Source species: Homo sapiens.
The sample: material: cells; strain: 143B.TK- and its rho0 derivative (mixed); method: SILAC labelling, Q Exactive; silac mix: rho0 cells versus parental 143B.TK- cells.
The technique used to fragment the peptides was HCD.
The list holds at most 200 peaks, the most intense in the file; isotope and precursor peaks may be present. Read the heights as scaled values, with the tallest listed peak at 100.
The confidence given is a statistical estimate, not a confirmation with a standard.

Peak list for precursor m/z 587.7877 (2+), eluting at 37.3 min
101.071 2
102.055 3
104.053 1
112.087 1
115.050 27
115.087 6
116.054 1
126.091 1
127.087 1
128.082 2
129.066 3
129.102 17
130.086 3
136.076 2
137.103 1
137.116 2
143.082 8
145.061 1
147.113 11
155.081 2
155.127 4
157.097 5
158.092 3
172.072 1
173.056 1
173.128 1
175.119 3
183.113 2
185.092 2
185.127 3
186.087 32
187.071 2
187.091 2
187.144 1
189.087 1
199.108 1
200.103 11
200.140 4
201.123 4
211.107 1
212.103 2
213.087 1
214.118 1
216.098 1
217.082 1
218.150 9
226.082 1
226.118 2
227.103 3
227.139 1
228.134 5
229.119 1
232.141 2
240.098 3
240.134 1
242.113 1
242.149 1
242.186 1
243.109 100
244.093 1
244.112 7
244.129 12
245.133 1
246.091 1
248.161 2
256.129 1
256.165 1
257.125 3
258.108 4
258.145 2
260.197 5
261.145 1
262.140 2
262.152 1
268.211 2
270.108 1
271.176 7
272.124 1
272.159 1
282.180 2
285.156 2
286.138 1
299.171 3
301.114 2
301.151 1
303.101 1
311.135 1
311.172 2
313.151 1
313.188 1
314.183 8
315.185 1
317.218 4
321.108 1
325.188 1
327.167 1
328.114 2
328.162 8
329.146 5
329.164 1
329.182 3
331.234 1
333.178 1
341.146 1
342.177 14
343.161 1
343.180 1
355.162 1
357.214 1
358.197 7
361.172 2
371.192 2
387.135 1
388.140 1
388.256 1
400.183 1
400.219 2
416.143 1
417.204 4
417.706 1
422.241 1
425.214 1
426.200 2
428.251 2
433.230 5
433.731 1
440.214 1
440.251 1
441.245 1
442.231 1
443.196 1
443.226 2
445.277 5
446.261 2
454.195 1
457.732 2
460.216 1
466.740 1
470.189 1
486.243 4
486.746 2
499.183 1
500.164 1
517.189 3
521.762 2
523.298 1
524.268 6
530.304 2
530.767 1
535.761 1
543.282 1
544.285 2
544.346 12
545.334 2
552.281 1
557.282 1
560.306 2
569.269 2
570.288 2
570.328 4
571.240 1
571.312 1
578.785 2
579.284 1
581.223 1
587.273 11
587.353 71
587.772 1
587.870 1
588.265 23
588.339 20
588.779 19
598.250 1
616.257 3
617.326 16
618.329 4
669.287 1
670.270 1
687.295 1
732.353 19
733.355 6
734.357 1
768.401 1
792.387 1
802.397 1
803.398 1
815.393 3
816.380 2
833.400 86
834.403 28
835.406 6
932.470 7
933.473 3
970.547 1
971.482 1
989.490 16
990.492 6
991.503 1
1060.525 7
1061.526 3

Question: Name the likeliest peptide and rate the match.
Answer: (+43.01)-AAGVTDGNEVAK, probability 99%

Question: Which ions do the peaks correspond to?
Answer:
147.113 y1
218.150 y2
317.218 y3
446.261 y4
560.306 y5
617.326 y6
732.353 y7
833.400 y8
417.204 y8(2+)
932.470 y9
466.740 y9(2+)
989.490 y10
1060.525 y11
530.767 y11(2+)
115.050 b1
186.087 b2
243.109 b3
342.177 b4
443.226 b5
129.102 y1-H2O
130.086 y1-NH3
200.140 y2-H2O
201.123 y2-NH3
428.251 y4-H2O
543.282 y5-NH3
815.393 y8-H2O
816.380 y8-NH3
457.732 y9-H2O(2+)
971.482 y10-H2O
486.243 y10-H2O(2+)
521.762 y11-H2O(2+)
425.214 b5-H2O
158.092 a2
314.183 a4
578.785 prec-H2O(2+)
101.071 int AG-CO
129.066 int AG
145.061 int DG-CO
157.097 int GV
172.072 int GN
173.056 int DG
189.087 int TD-CO
211.107 int EV-H2O
216.098 int NE-CO
217.082 int TD
226.082 int NE-H2O
228.134 int AGV
229.119 int EV
240.134 int GVT-H2O
244.093 int NE
258.145 int GVT
301.114 int GNE
329.182 int AGVT
343.161 int NEV
400.183 int GNEV
416.143 int DGNE
102.055 imm E
116.054 b1 iso1
187.091 b2 iso1
244.112 b3 iso1
315.185 a4 iso1
343.180 b4 iso1
417.706 y8(2+) iso1
486.746 y10-H2O(2+) iso1
579.284 prec-H2O(2+) iso1
618.329 y6 iso1
733.355 y7 iso1
734.357 y7 iso2
834.403 y8 iso1
835.406 y8 iso2
933.473 y9 iso1
990.492 y10 iso1
991.503 y10 iso2
1061.526 y11 iso1